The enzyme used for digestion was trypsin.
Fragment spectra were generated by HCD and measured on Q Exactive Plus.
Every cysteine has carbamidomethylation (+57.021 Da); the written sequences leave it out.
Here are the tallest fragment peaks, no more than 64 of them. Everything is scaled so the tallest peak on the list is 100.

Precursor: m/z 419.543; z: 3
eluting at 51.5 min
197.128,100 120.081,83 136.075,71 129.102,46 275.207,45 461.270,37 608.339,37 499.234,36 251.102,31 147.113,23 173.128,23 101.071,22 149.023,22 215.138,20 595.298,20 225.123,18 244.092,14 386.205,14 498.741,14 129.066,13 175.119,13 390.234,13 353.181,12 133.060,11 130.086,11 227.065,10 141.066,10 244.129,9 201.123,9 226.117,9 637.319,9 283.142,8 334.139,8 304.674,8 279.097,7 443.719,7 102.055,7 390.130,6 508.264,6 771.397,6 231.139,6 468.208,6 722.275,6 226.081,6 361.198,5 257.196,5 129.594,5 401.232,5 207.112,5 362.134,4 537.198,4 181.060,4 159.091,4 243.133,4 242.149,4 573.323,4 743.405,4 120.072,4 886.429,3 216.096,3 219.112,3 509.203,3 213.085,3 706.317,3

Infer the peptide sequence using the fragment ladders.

Since the precursor at m/z 419.543 has charge 3+, its neutral mass is 1255.607 Da.

The y ions, taken from the C-terminus, build up from water plus a proton (19.018):
y1 147.113: +128.095 = K
y2 275.207: +128.094 = K
y3 390.234: +115.027 = D
y4 461.270: +71.036 = A
y5 608.339: +147.069 = F
y6 771.397: +163.058 = Y
y7 886.429: +115.032 = D
Step from the last y ion to MH+: 370.19 = a gap that this step does not resolve

So far the sequence reads [370.19]DYFADKK, with masses in place of the unread parts.

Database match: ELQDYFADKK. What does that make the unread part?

ELQ weighs 370.185, for the gap of 370.19.
Calculated mass 1255.608 Da; observed 1255.607 Da.

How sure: 0.99
Assignments:
120.081  imm F
136.075  imm Y
129.102  y1-H2O
275.207  y2
461.270  y4
608.339  y5
499.234  y8-NH3²⁺
251.102  internal DY-CO
147.113  y1
101.071  imm Q
215.138  a2
225.123  b2-H2O
244.092  internal QD
386.205  y6²⁺
498.741  y8-H2O²⁺
390.234  y3
353.181  b3-H2O
130.086  y1-NH3
244.129  internal DK
334.139  internal FAD
304.674  y5²⁺
279.097  internal DY
443.719  y7²⁺
102.055  a1
771.397  y6
231.139  y4²⁺
468.208  b4-H2O
257.196  y2-H2O
129.594  y2-NH3²⁺
243.133  b2
242.149  internal LQ
886.429  y7
216.096  internal QD-CO
219.112  internal FA